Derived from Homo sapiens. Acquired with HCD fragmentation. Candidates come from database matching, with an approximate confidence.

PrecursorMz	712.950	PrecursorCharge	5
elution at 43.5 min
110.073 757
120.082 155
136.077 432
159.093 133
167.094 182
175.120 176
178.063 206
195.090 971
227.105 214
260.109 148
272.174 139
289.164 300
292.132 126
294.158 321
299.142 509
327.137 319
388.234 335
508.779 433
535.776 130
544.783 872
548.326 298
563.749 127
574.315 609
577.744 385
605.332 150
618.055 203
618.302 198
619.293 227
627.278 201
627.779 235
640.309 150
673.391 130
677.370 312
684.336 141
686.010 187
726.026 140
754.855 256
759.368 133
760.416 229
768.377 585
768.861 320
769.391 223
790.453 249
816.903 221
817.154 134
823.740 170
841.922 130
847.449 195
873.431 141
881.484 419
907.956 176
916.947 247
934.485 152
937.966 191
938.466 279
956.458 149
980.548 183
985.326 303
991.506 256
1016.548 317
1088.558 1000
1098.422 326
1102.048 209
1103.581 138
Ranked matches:
1. [+43.0058]-HVGQDRVDFGQTEPHTVLFHEPGSSSVWVGGR: 0.90
Mods: carbamylation on the N-terminus; Formula: C156H230N48O49; Theoretical neutral mass: 3559.6981 Da; Bond coverage: 10 of 31; Source protein: Semaphorin-7A (SEMA7A, O75326); Position in protein: 61-92; Species: Homo sapiens; Observed mass: 3559.714 Da; Residues the ladder does not order: H1-E21
Interpreted peaks: H immonium at 110.073, F immonium at 120.082, W immonium at 159.093, y1 at 175.120, y3 at 289.164, y4 at 388.234, y11-18^2 at 535.776, y11^2 at 544.783, int PHTVL at 548.326, y5 at 574.315, y6 at 673.391, y7 at 760.416, y8 at 847.449, y9 at 934.485, y10 at 991.506, y11 at 1088.558